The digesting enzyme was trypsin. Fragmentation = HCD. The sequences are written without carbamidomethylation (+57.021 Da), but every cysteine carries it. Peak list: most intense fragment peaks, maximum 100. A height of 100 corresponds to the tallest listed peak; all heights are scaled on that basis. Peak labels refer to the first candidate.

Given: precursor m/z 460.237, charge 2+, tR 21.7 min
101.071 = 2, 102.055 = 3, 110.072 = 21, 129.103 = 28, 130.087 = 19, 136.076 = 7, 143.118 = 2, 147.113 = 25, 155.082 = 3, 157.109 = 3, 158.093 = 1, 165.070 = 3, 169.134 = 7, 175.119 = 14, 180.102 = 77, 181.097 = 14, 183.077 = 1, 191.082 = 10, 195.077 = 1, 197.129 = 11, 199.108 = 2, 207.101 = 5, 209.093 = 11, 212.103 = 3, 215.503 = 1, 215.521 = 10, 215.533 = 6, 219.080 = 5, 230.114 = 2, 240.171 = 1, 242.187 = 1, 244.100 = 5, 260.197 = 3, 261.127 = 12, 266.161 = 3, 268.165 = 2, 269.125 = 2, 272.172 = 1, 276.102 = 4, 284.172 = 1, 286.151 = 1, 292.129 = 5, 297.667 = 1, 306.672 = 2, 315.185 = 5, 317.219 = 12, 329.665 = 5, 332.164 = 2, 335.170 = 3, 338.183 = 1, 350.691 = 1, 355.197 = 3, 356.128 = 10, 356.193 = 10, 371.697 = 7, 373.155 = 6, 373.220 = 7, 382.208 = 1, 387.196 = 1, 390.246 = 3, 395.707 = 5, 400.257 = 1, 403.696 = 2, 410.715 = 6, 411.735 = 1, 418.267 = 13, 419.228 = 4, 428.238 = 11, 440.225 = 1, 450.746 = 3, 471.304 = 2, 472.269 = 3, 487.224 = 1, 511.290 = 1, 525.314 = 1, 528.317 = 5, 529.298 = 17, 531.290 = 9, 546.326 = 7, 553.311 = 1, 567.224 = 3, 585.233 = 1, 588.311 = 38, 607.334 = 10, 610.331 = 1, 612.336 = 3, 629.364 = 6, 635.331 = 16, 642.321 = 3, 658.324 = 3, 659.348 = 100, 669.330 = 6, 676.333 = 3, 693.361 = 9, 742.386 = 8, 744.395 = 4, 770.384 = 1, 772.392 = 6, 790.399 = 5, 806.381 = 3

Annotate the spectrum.
175.12 -> y1 +R; 373.22 -> y3 +PT; 531.29 -> y5 +AS; 588.31 -> y6 +G; 659.35 -> y7 +A; 806.38 -> y8 +M(+15.99); 403.70 -> y8^2; 261.13 -> b2 +LM(+15.99); 332.16 -> b3 +A; 157.11 -> y1-H2O; 158.09 -> y1-NH3; 356.19 -> y3-NH3; 642.32 -> y7-NH3; 742.39 -> y8-CH4SO; 371.70 -> y8-CH4SO^2; 197.13 -> b2-CH4SO; 268.17 -> b3-CH4SO; 428.24 -> prec-CH4SO^2; 276.10 -> int M(+15.99)AG

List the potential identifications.
- LM(+15.99)AGASPTR (0.99)

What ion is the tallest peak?
The peak at m/z 659.348 belongs to y7, i.e. the last 7 residues (AGASPTR), charge 1+.

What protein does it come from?
Sterol regulatory element-binding protein 2 (srebf2, A3KNA7, Danio rerio), residues 1004 to 1012 (shared; other genes: 3).

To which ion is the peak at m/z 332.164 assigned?
Assignment for m/z 332.164: b3, i.e. the first 3 residues (LMA), charge 1+.

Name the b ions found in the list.
b2 and b3.